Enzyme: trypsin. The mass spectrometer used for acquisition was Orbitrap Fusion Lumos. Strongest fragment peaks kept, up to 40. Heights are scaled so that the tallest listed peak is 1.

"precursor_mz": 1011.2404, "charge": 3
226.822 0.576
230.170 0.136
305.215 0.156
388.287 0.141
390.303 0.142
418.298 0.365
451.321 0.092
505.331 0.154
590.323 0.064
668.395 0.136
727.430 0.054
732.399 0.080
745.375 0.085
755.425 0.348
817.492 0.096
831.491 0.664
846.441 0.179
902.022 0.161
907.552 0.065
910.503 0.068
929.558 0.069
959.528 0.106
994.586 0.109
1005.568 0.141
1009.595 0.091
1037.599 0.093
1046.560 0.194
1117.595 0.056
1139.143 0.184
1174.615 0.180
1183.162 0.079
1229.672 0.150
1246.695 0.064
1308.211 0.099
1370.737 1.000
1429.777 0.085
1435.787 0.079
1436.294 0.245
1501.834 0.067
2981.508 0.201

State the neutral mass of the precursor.
Taking the proton mass 1.00728 off the m/z and then multiplying by 3 gives 3030.699 Da.

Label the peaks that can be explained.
[(590.32, "y6"), (732.40, "y8"), (846.44, "y9"), (959.53, "y10"), (1046.56, "y11"), (1174.62, "y12"), (1370.74, "y14"), (902.02, "y15++"), (1139.14, "y19++"), (418.30, "b1"), (505.33, "b2"), (668.40, "b3"), (755.43, "b4"), (1229.67, "b8"), (831.49, "b9++"), (929.56, "b11++"), (390.30, "a1"), (727.43, "a4"), (1005.57, "precursor-NH3+++"), (907.55, "internal PYTLK[TMTpro]"), (305.22, "whole tag")]

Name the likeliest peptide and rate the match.
[TMTpro]-ISYSPYTLK[TMTpro]PVQSLNAATAATAR (near certain)

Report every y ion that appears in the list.
y6, y8, y9, y10, y11, y12, y14, y15 and y19.

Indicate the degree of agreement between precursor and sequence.
The theoretical value, m/z 1011.2406, yields a relative error of -0.2 ppm.

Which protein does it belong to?
o-succinylbenzoate synthase (menC, Q6MQC7), residues 4 to 26.